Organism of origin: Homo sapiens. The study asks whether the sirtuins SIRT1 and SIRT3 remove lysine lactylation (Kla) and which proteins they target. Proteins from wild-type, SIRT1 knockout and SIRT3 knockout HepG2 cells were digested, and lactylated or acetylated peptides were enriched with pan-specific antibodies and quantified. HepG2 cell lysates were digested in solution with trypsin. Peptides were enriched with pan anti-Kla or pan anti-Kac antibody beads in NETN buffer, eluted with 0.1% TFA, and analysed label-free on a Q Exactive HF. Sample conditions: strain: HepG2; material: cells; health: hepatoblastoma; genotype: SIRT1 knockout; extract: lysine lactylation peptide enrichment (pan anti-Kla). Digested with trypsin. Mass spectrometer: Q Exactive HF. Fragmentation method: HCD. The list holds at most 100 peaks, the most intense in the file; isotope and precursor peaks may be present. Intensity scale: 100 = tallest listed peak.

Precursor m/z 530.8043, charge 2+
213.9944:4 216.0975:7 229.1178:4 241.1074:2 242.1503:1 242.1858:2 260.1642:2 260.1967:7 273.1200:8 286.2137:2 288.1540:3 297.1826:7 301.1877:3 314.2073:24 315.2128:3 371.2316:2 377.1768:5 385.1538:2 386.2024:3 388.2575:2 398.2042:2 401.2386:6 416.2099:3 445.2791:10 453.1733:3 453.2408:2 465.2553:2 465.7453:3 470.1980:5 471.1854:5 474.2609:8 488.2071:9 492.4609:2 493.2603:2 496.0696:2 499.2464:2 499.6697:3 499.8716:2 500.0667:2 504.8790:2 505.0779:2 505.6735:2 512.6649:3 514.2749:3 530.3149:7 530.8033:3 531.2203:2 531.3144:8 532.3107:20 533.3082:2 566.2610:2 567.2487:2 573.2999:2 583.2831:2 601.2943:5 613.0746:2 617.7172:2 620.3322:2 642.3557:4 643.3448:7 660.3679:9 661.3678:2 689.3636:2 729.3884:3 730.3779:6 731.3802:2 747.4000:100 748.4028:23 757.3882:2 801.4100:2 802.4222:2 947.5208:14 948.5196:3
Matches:
1. LK(lac)SQSGQIK, probability 75%
Observed mass: 1059.594 Da
Peak annotations: 216.0975 -> internal SQ; 242.1503 -> internal QI; 242.1858 -> y2-H2O+; 260.1967 -> y2+; 273.1200 -> internal QSG; 286.2137 -> a2+; 288.1540 -> internal K(lac)S; 297.1826 -> b2-NH3+; 314.2073 -> b2+; 315.2128 -> b2+ iso1; 371.2316 -> y3-NH3+; 386.2024 -> internal SGQI; 388.2575 -> y3+; 401.2386 -> b3+; 445.2791 -> y4+; 465.2553 -> y8-H2O++; 465.7453 -> y8-NH3++; 474.2609 -> y8++; 530.8033 -> prec++; 642.3557 -> y6-H2O+; 643.3448 -> y6-NH3+; 660.3679 -> y6+; 661.3678 -> y6+ iso1; 729.3884 -> y7-H2O+; 730.3779 -> y7-NH3+; 731.3802 -> y7-NH3+ iso1; 747.4000 -> y7+; 748.4028 -> y7+ iso1; 801.4100 -> b7+; 947.5208 -> y8+; 948.5196 -> y8+ iso1